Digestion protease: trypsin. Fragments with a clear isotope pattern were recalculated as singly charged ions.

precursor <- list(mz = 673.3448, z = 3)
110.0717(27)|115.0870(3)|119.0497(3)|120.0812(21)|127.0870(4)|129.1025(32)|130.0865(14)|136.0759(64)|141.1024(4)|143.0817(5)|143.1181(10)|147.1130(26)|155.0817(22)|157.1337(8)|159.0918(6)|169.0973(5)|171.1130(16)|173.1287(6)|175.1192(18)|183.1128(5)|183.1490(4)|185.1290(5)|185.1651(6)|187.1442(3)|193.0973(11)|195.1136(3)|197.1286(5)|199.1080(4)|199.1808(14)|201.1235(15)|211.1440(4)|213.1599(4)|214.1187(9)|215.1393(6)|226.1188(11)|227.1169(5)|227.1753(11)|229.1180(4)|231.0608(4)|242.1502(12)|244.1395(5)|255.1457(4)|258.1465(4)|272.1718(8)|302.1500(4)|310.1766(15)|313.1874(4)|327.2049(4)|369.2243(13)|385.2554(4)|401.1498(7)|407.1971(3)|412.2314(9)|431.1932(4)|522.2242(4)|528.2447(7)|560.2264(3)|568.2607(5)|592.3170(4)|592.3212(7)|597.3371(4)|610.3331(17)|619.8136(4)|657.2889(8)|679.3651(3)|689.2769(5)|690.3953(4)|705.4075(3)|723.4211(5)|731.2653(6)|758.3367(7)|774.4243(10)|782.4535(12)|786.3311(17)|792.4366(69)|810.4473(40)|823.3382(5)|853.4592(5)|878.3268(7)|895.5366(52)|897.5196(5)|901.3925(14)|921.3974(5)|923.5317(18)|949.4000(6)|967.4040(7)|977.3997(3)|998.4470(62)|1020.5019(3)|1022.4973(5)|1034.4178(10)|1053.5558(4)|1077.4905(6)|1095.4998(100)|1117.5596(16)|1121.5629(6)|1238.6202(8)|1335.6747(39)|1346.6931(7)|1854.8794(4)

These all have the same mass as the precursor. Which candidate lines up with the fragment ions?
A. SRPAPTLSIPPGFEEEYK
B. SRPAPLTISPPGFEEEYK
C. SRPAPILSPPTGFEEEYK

A = SRPAPTLSIPPGFEEEYK.

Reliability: very high
What each peak is: Imm-F (120.0812), internal-PG-CO (127.0870), y1-H2O (129.1025), y1-NH3 (130.0865), Imm-Y (136.0759), internal-PA-CO (141.1024), y1 (147.1130), internal-PG (155.0817), internal-PA (169.0973), internal-PT-CO (171.1130), internal-LS-CO (173.1287), internal-LS-H2O (183.1128), internal-IP-CO (183.1490), internal-TL-CO (187.1442), internal-PP (195.1136), internal-TL-H2O (197.1286), internal-PT (199.1080), internal-LS (201.1235), internal-IP (211.1440), internal-TL (215.1393), b2-NH3 (227.1169), b2 (244.1395), b5^2 (255.1457), internal-PGF (302.1500), y2 (310.1766), b4 (412.2314), internal-PGFE (431.1932), internal-PPGFE (528.2447), y4 (568.2607), b6-H2O (592.3212), b6 (610.3331), internal-PPGFEE (657.2889), internal-PGFEEE (689.2769), b7-H2O (705.4075), b7 (723.4211), a8 (782.4535), b8-H2O (792.4366), b8 (810.4473), a9 (895.5366), y7 (901.3925), b9 (923.5317), y8 (998.4470), y9-H2O (1077.4905), y9 (1095.4998), b17-NH3 (1854.8794)